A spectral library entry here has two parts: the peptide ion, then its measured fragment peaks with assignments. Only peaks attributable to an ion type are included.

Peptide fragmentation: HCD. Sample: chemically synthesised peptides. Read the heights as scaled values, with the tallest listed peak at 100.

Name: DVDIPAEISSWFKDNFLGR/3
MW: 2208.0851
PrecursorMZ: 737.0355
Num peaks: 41
120.081 15 imm. F
141.102 7 int(PA-CO)
159.092 6 imm. W
169.097 17 int(PA)
175.119 8 y1
183.149 4 int(IP-CO)
187.108 70 a2
201.123 16 int(IS)
211.145 4 int(IP)
215.102 35 b2
232.141 5 y2
233.164 3 int(FL-CO)
261.160 4 int(FL)
298.139 40 int(PAE)
312.118 4 b3-H2O
330.129 81 b3
345.223 3 y3
411.223 11 int(IPAE)
415.219 5 a4
443.212 3 b4
498.256 5 int(PAEIS)
606.337 19 y5
635.318 5 y10^2
678.837 9 y11^2
721.363 15 y6
735.376 11 y12^2
790.893 3 y13-H2O^2
799.903 13 y13^2
835.420 13 y14^2
849.460 15 y7
874.940 6 y15-H2O^2
875.430 5 y15-NH3^2
883.947 100 y15^2
940.491 5 y16^2
996.524 21 y8
998.001 8 y17^2
1182.602 13 y9
1269.639 17 y10
1356.668 33 y11
1469.761 7 y12
1598.797 4 y13
Confidence: 99%

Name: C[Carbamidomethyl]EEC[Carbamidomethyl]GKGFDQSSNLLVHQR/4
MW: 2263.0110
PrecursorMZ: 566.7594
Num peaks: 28
110.071 54 imm. H
120.081 97 imm. F
133.043 40 a1
175.119 41 y1
177.102 21 int(GF-CO)
186.123 11 int(GK)
202.082 9 int(SN)
205.097 7 int(GF)
216.097 8 int(QS)
220.622 30 y3^2
244.092 12 int(DQ)
262.086 42 a2
270.155 8 y4^2
286.150 10 y2-NH3
290.080 33 b2
303.177 30 y2
326.698 8 y5^2
401.113 8 b3-H2O
419.122 15 b3
423.212 10 y3-NH3
440.236 100 y3
522.274 11 y4-NH3
539.305 99 y4
635.362 7 y5-NH3
652.388 79 y5
765.480 20 y6
879.515 21 y7
966.548 15 y8
Confidence: 99%